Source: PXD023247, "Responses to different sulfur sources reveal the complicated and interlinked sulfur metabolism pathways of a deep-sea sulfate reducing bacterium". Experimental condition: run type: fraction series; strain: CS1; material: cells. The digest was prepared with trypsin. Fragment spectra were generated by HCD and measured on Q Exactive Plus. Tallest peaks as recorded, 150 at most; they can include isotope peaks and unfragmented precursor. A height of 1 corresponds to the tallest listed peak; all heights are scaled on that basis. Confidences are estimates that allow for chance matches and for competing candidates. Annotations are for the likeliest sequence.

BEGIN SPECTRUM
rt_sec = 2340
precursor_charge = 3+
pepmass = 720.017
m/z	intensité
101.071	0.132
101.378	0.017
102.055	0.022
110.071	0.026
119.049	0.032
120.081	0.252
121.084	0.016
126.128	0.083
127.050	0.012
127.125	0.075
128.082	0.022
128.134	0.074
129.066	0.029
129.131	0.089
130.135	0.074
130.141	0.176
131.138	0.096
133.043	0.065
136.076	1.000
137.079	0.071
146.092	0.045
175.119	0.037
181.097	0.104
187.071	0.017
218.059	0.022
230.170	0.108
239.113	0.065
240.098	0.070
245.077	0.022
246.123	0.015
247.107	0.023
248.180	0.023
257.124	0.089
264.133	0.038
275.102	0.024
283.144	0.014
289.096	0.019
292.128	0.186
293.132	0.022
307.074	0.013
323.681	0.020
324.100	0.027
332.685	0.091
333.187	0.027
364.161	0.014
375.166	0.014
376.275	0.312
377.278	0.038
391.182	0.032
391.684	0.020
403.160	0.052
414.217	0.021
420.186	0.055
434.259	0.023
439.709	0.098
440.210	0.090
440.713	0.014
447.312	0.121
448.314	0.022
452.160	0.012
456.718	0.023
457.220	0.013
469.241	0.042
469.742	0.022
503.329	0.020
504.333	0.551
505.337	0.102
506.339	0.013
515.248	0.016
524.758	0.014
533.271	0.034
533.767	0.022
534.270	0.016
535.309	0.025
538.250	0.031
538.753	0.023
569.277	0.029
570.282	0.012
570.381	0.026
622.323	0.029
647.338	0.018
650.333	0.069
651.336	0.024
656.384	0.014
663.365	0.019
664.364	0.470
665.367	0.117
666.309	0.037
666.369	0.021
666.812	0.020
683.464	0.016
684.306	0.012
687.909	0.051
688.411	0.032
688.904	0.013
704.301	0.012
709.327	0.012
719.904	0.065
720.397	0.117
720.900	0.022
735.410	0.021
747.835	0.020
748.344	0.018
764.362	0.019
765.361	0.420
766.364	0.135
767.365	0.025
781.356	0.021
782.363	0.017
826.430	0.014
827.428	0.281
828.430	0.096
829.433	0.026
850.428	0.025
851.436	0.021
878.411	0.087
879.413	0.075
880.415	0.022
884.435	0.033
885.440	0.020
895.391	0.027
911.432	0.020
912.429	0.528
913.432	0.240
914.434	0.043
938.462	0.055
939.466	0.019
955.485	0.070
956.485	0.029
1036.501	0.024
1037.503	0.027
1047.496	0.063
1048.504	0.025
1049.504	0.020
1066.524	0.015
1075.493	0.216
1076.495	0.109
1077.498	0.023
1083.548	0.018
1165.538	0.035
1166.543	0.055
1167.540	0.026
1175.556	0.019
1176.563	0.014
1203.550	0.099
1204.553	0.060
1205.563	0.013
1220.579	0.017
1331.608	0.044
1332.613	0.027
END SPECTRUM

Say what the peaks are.
y1 +K[TMT6plex] at 376.275, y2 +A at 447.312, y3 +G at 504.333, y4 +C[Carbamidomethyl] at 664.364, y4^2 at 332.685, y5 +Y at 827.428, y5^2 at 414.217, y6 +Q at 955.485, y7 +Q at 1083.548, b2 +[TMT6plex]-GF at 434.259, b3 +T at 535.309, b4 +D at 650.333, b5 +D at 765.361, b6 +F at 912.429, b7 +Y at 1075.493, b8 +Q at 1203.550, b9 +Q at 1331.608, y4-17 at 647.338, y6-17 at 938.462, y7-17 at 1066.524, a6 at 884.435, a7 at 1047.496, a8 at 1175.556, int GA at 129.066, int C[Carbamidomethyl]G at 218.059, int QQ at 257.124, int YQ-28 at 264.133, int C[Carbamidomethyl]GA at 289.096, int YQ at 292.128, int YC[Carbamidomethyl] at 324.100, int YQQ at 420.186, int QYC[Carbamidomethyl] at 452.160, Q immonium at 101.071, F immonium at 120.081, C(cam) immonium at 133.043, Y immonium at 136.076, cleaved tag at 230.170, reporter ion at 126.128, reporter ion at 127.125, reporter ion at 128.134, reporter ion at 129.131, reporter ion at 130.135, reporter ion at 130.141, reporter ion at 131.138, F immonium+i at 121.084, Y immonium+i at 137.079, int YQ+i at 293.132, y4^2+i at 333.187, y1+i at 377.278, y2+i at 448.314, y3+i at 505.337, y3+2i at 506.339, b4+i at 651.336, y4+i at 665.367, y4+2i at 666.369, b5+i at 766.364, b5+2i at 767.365, y5+i at 828.430, y5+2i at 829.433, a6+i at 885.440, b6+i at 913.432, b6+2i at 914.434, y6-17+i at 939.466, y6+i at 956.485, a7+i at 1048.504, a7+2i at 1049.504, b7+i at 1076.495, b7+2i at 1077.498, a8+i at 1176.563, b8+i at 1204.553, b8+2i at 1205.563, b9+i at 1332.613

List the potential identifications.
[TMT6plex]-GFTDDFYQQYC[Carbamidomethyl]GAK[TMT6plex] [0.99]
Another precursor seems to contribute: [TMT6plex]-MFNLDADEIPPDAHADR (3+, m/z 719.35): y1 at 175.119, y5 at 569.277, b3 at 622.323, y6 at 684.306, b4 at 735.410, y7 at 781.356, b5 at 850.428, y8 at 878.411, b7 at 1036.501, b8 at 1165.538